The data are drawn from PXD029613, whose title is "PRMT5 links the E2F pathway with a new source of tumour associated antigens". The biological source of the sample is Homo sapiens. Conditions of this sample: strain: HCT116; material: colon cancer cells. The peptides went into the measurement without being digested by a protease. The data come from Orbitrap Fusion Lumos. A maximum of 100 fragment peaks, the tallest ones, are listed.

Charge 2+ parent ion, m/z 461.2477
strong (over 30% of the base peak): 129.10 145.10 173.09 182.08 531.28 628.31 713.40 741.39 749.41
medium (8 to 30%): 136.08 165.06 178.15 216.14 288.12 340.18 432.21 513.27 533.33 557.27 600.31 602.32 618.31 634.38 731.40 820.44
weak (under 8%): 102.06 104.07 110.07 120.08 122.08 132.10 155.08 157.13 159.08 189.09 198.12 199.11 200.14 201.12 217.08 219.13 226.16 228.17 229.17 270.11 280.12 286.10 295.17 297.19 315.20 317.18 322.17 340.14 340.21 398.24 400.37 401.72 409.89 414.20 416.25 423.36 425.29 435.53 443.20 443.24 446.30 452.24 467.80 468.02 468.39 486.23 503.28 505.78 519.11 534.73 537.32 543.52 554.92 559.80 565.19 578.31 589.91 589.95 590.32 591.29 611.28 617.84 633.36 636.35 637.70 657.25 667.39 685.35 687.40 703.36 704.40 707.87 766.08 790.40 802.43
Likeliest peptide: TADTSKVSL, secure, 99%
Elemental formula: C38H68N10O16; Mass error: -0.7 ppm; Protein: 3-hydroxy-3-methylglutaryl-coenzyme A reductase (HMGCR, P04035); Neutral mass: 920.481 Da; Order not shown by the fragments: K6-V7
Matched peaks:
132.10: y1+
219.13: y2+
446.30: y4+
533.33: y5+
634.38: y6+
749.41: y7+
820.44: y8+
173.09: b2+
288.12: b3+
703.36: b7+
790.40: b8+
201.12: y2-H2O+
731.40: y7-H2O+
802.43: y8-H2O+
401.72: y8-H2O++
155.08: b2-H2O+
270.11: b3-H2O+
685.35: b7-H2O+
145.10: a2+
452.24: prec-H2O++
297.19: internal-SKV-H2O
315.20: internal-SKV
317.18: internal-TSK
416.25: internal-TSKV
432.21: internal-DTSK